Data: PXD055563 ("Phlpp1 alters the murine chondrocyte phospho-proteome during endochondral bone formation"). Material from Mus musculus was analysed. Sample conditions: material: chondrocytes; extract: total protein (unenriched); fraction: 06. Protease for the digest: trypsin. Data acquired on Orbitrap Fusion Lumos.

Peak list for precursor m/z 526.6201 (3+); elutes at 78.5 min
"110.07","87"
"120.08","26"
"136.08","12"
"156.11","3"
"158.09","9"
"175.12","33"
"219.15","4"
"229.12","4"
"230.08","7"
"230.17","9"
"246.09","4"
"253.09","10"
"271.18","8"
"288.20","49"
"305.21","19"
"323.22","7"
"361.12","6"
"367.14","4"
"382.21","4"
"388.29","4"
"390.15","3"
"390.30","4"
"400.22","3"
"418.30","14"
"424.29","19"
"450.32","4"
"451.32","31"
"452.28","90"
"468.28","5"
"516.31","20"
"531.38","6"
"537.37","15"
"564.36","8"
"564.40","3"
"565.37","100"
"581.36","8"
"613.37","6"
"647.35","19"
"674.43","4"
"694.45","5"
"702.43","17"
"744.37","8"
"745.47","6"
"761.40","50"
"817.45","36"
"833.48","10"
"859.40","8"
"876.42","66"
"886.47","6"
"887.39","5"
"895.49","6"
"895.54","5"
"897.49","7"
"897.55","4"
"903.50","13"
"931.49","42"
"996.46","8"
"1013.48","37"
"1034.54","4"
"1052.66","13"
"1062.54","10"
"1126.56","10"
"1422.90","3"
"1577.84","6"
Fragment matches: 110.07 -> immonium H, 120.08 -> immonium F, 158.09 -> y1-NH3, 175.12 -> y1, 229.12 -> int. VE, 230.08 -> int. DN, 246.09 -> int. NM, 253.09 -> int. HD, 271.18 -> y2-NH3, 288.20 -> y2, 305.21 -> tag ion, 361.12 -> int. DNM, 367.14 -> int. HDN, 400.22 -> y3-NH3, 424.29 -> a1, 452.28 -> b1, 516.31 -> y4, 537.37 -> a2, 565.37 -> b2, 647.35 -> y5, 674.43 -> a3, 702.43 -> b3, 744.37 -> y6-NH3, 761.40 -> y6, 817.45 -> b4, 859.40 -> y7-NH3, 876.42 -> y7, 903.50 -> a5, 931.49 -> b5, 996.46 -> y8-NH3, 1013.48 -> y8, 1034.54 -> a6, 1062.54 -> b6, 1126.56 -> y9, 1577.84 -> prec
Proposed peptides:
  (+304.21)-FLHDNMVEIR: 99%
Formula: C64[13C]7H113N17[15N]2O19S
Monoisotopic mass: 1576.8356 Da
Matched intensity: 80%
Backbone bonds with an ion: 8 of 9
Taxon: Mus musculus
Measured neutral mass: 1576.838 Da
Order not fixed by the main ion series: V7-E8